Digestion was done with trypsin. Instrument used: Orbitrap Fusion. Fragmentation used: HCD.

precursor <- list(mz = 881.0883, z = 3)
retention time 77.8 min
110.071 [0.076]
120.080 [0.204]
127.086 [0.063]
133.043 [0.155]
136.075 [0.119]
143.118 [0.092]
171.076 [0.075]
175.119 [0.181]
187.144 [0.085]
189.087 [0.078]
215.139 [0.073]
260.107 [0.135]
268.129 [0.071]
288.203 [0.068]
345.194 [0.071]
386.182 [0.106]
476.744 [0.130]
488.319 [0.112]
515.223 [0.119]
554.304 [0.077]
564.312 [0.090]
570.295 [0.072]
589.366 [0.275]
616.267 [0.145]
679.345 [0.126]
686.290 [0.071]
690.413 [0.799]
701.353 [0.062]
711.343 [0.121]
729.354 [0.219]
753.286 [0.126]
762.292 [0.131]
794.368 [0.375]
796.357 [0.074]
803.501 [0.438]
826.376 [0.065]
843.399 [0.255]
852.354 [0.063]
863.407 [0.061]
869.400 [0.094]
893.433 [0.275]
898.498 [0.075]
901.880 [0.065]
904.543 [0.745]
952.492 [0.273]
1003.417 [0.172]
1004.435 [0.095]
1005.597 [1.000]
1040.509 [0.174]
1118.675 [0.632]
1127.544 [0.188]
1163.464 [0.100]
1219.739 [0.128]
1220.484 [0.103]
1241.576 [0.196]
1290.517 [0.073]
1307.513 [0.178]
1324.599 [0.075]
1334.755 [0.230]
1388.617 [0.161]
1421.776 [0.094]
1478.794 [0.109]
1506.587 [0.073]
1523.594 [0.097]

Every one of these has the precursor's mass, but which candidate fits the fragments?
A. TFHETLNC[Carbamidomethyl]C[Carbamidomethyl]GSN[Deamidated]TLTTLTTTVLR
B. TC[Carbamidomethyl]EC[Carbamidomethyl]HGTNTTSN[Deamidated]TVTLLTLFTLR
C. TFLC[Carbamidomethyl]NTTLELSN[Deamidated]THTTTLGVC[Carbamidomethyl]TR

Option A, TFHETLNC[Carbamidomethyl]C[Carbamidomethyl]GSN[Deamidated]TLTTLTTTVLR.

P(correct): 98%
Fragment matches:
110.071 → imm(H)
120.080 → imm(F)
133.043 → imm(C(cam))
175.119 → y1
187.144 → internal TL-CO
215.139 → internal TL
288.203 → y2
386.182 → b3
488.319 → y4
515.223 → b4
589.366 → y5
616.267 → b5
690.413 → y6
711.343 → b6-H2O
729.354 → b6
753.286 → b13-H2O++
762.292 → b13++
803.501 → y7
826.376 → b7-NH3
843.399 → b7
904.543 → y8
1003.417 → b8
1005.597 → y9
1118.675 → y10
1163.464 → b9
1219.739 → y11
1220.484 → b10
1307.513 → b11
1334.755 → y12
1421.776 → y13
1478.794 → y14
1506.587 → b13-NH3
1523.594 → b13